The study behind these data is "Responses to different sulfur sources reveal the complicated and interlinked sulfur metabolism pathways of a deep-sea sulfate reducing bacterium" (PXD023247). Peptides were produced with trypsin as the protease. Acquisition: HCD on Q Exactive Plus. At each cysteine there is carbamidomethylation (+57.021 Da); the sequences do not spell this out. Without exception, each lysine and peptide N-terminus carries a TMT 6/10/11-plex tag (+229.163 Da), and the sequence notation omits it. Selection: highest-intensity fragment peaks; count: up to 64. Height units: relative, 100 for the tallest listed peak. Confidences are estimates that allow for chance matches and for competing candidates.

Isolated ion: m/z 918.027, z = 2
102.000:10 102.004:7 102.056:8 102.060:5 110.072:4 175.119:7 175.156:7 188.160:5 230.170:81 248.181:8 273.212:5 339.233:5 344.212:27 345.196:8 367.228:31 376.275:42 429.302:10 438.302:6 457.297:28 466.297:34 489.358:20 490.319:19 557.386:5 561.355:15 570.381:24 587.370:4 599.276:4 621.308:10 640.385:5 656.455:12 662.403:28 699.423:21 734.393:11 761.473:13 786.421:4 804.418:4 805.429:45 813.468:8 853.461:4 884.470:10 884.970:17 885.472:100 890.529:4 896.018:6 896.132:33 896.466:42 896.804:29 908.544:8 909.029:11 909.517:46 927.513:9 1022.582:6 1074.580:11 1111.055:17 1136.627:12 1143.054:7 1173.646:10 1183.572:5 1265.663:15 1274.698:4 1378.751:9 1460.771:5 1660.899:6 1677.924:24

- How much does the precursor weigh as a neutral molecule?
  Computed: 1834.039 Da. Method: (m/z − 1.00728) × 2.

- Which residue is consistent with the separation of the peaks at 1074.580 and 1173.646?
  The peaks are 99.066 apart, matching valine (V) with residue mass 99.068.

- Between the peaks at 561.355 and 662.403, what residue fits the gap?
  Subtraction gives 101.048, which matches the residue mass of threonine (T) (101.048).

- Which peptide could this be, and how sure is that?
  NLLENNFVTANK, probability 0.99

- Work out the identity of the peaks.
  y1+ 376.275; y2+ 490.319; y3+ 561.355; y4+ 662.403; y5+ 761.473; y6+ 908.544; y7+ 1022.582; y8+ 1136.627; y9+ 1265.663; y10+ 1378.751; b1+ 344.212; b2+ 457.297; b3+ 570.381; b4+ 699.423; b5+ 813.468; b6+ 927.513; b7+ 1074.580; b8+ 1173.646; b9+ 1274.698; y6-H2O+ 890.529; a2+ 429.302; prec-NH3++ 909.517; imm. E 102.056; intact tag 230.170

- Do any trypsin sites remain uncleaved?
  None.

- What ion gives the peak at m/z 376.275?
  mz=376.275; ion=y1+; description=the last residue (K), charge 1+

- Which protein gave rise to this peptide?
  Uncharacterized protein (E8L03_12250, A0ABX6NGF7), residues 49 to 60.

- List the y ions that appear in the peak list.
  y1, y2, y3, y4, y5, y6, y7, y8, y9 and y10.